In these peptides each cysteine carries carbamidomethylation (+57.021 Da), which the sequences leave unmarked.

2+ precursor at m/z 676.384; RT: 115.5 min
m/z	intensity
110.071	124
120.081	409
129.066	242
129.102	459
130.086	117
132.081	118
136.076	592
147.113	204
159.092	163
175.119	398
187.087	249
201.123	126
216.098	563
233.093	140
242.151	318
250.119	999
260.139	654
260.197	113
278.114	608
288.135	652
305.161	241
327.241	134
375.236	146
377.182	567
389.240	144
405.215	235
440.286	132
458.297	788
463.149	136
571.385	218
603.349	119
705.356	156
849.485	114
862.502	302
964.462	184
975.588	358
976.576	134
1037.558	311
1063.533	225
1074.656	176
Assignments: y1 at 147.113 | y2 at 260.197 | y4 at 458.297 | y5 at 571.385 | y7 at 862.502 | y8 at 975.588 | y9 at 1074.656 | b2 at 278.114 | b3 at 377.182 | y1-H2O at 129.102 | y1-NH3 at 130.086 | y4-H2O at 440.286 | a2 at 250.119 | QL internal at 242.151 | LYQ internal at 405.215 | Imm-Y at 136.076
Top candidate: NYVLYQLPTLK
Assignment confidence: confident, 99%
Competing matches: n/a
Modified residues: none; Chemical formula: C65H102N14O17; Monoisotopic mass: 1350.7547 Da; Share of listed intensity explained: 51%; Cleavages seen: 7 of 10; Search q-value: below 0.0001; From protein: Leucine-rich melanocyte differentiation-associated protein (DPMN_034380, A0A9D4RJP9); Stretches of unproven order: N1-Y2, Y5-Q6, P8-T9
Likely co-fragmented peptide: TNVSTFVIDLSR (2+, m/z 676.36): y1 at 175.119 | b2 at 216.098 | y3 at 375.236 | y5 at 603.349 | y7 at 849.485 | y9 at 1037.558

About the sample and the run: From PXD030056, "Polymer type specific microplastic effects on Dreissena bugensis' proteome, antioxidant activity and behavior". The biological source of the sample is Dreissena rostriformis bugensis. Sample details: material: digestive gland. For digestion, trypsin was used. Spectrometer: Q Exactive HF-X.